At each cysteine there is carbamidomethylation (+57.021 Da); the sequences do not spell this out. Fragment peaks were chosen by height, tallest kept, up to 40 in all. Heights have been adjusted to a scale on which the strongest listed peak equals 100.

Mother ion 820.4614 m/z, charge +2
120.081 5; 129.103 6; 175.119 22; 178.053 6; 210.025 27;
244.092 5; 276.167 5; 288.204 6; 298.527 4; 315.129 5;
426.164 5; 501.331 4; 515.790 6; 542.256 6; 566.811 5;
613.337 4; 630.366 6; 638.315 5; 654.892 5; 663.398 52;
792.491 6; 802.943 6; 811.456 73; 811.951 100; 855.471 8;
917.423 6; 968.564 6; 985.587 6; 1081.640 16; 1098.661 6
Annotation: 811.951 [parent-17^2], 811.456 [parent-18^2], 663.398 [y11^2], 175.119 [y1], 1081.640 [y9-17], 855.471 [y7-17], 1098.661 [y9], 985.587 [y8], 630.366 [y5], 288.204 [y2], 542.256 [b5], 968.564 [y8-17], 654.892 [y11-17^2], 426.164 [b4-17], 315.129 [b3], 244.092 [DQ internal], 638.315 [b6-17], 501.331 [y4], 613.337 [y5-17]
Leading candidate: QADQVLLLEEGRLR - 0.99
Modifications: none
Formula: C70H122N22O23
Precursor error: +1.8 ppm
Explained intensity: 81%
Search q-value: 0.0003
Protein: Probable ATP-binding component of ABC transporter (PA4222, Q9HWG7)
Species: Pseudomonas aeruginosa
Precursor neutral mass: 1638.908 Da
Residues the ladder does not order: Q1-D3, Q4-V5, L7-E9, G11-R12

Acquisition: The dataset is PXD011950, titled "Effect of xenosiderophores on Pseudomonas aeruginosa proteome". The sample comes from Pseudomonas aeruginosa PAO1. Recorded for this sample: strain: PAO1; material: cell lysate; medium: iron-starvation medium. Proteolysis was carried out with trypsin. Note that the instrument was Q Exactive.